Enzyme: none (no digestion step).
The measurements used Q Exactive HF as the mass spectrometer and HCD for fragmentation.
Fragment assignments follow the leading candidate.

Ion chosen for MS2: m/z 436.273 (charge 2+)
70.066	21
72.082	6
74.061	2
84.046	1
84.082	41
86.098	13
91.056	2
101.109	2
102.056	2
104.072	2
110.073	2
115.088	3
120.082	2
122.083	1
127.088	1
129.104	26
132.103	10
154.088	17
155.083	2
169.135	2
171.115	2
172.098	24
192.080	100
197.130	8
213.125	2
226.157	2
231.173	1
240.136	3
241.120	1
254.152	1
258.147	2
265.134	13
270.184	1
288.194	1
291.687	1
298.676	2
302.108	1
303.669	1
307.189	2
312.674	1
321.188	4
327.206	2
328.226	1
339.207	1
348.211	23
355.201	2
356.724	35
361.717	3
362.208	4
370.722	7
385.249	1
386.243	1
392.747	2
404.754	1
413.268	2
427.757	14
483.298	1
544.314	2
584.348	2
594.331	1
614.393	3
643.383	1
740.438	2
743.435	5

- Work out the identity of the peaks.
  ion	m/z
y1 +L	132.103
y2 +V	231.173
y3 +P	328.226
y4 +G	385.249
y6 +KT	614.393
y7 +E	743.435
b2 +KE	258.147
b3 +K	386.243
b5 +TG	544.314
b6 2+ +P	321.188
b7 +V	740.438
b7 2+	370.722
b2-H2O	240.136
b2-NH3	241.120
b6-NH3 2+	312.674
b7-H2O 2+	361.717
b7-NH3 2+	362.208
a1	101.109
parent-NH3 2+	427.757
internal GPV	254.152
internal TGPV	355.201
imm. P	70.066
imm. V	72.082
imm. T	74.061
imm. E-H2O	84.046
imm. K-NH3	84.082
imm. L/I	86.098
imm. E	102.056

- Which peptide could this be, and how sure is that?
  KEKTGPVL - 99%

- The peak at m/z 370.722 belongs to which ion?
  Peak m/z 370.722 -> b7 2+: the first 7 residues (KEKTGPV), charge 2+.

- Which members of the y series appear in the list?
  y1, y2, y3, y4, y6 and y7.

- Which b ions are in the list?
  b2, b3, b5, b6 and b7.